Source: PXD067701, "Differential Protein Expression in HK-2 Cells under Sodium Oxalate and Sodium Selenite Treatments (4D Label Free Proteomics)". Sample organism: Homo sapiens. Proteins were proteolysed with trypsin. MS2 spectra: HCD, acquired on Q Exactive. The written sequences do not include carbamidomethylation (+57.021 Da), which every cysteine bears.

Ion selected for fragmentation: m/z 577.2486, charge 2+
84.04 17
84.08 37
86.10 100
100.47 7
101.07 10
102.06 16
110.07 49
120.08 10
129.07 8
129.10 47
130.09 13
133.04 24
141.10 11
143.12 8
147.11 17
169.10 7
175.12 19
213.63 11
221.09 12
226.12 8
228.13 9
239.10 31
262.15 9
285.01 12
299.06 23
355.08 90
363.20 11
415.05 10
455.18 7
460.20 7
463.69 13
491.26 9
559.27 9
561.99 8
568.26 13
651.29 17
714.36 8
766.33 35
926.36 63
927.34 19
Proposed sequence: GGICDCQTSR, probability 99%
Chemical formula: C42H72N16O18S2; Theoretical neutral mass: 1152.4652 Da; Precursor error: +15.1 ppm; Backbone bonds with an ion: 6 of 9; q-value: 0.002; Protein match: Mitochondrial-processing peptidase subunit alpha (PMPCA, Q10713); Organism: Homo sapiens; Specificity: one end was not made by the enzyme
Ion assignments: immonium Q-NH3 at 84.04, immonium L/I at 86.10, immonium Q at 101.07, immonium C(cam) at 133.04, y1 at 175.12, b3 at 228.13, y2 at 262.15, y3 at 363.20, y4 at 491.26, y5 at 651.29, y7 at 926.36